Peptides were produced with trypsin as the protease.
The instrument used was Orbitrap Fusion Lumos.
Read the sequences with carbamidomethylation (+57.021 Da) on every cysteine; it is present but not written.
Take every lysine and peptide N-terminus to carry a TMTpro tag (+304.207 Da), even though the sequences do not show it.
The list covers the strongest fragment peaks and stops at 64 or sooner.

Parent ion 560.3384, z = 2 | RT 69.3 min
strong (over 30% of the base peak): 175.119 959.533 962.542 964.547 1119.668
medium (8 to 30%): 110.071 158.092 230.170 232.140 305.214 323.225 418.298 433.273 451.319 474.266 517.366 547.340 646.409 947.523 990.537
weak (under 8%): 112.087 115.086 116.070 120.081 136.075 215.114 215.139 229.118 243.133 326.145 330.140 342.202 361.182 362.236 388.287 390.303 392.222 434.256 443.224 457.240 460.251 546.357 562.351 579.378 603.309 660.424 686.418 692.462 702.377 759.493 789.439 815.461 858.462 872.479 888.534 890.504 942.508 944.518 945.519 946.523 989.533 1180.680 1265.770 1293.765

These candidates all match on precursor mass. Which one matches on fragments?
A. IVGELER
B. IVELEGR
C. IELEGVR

Answer: B

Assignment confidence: 0.99
Peaks accounted for:
| m/z | ion |
|---|---|
| 1119.668 | p |
| 175.119 | y1 |
| 232.140 | y2 |
| 646.409 | b3 |
| 418.298 | b1 |
| 474.266 | y4 |
| 305.214 | tag ion |
| 158.092 | y1-17 |
| 517.366 | b2 |
| 702.377 | y6 |
| 390.303 | a1 |
| 759.493 | b4 |
| 215.114 | y2-17 |
| 888.534 | b5 |
| 112.087 | immonium R-17 |
| 603.309 | y5 |
| 342.202 | int(VEL) |
| 361.182 | y3 |
| 457.240 | y4-17 |